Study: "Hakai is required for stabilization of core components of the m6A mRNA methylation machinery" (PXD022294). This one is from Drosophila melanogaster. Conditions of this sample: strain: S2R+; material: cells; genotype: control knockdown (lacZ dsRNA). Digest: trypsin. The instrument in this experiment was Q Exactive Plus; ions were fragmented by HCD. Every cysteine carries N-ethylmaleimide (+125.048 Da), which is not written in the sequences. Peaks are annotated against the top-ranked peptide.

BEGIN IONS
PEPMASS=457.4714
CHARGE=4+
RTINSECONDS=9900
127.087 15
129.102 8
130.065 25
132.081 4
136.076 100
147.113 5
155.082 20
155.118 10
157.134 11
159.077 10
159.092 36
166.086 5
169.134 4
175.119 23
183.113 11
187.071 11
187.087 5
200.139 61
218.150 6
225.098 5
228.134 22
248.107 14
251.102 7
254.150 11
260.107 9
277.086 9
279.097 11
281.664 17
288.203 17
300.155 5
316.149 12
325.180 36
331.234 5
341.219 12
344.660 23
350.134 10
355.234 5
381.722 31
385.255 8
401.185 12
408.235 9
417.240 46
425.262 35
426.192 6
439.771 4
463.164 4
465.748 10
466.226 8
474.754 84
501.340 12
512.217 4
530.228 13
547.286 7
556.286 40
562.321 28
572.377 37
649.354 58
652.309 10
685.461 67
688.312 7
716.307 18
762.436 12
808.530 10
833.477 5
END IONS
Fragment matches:
127.087  a2
136.076  Y immonium
155.082  b2
159.077  int(DA-CO)
159.092  W immonium
175.119  y1
187.071  int(DA)
225.098  int(SH)
251.102  int(YD-CO)
254.150  b3
277.086  int(M[Oxidation]E)
279.097  int(YD)
281.664  y4++
288.203  y2
300.155  int(DAL)
325.180  y5++
350.134  int(YDA)
381.722  y6++
401.185  b4
408.235  y3-NH3
417.240  y7++
425.262  y3
463.164  int(M[Oxidation]EW)
465.748  y8-H2O++
466.226  b5-CH4SO
474.754  y8++
512.217  b5-H2O
530.228  b5
547.286  y9-H2O++
556.286  y9++
562.321  y4
649.354  y5
652.309  b6-CH4SO
688.312  a6
716.307  b6
762.436  y6
833.477  y7
Leading candidate: GPVM[Oxidation]EWYDALSHHIR
Probability correct: 0.99
Precursor error: -0.3 ppm
Explained intensity: 66%
Bonds covered: 13 of 14
Protein: Probable ubiquitin carboxyl-terminal hydrolase FAF (faf, P55824)
Residues whose order the peaks leave open: G1-P2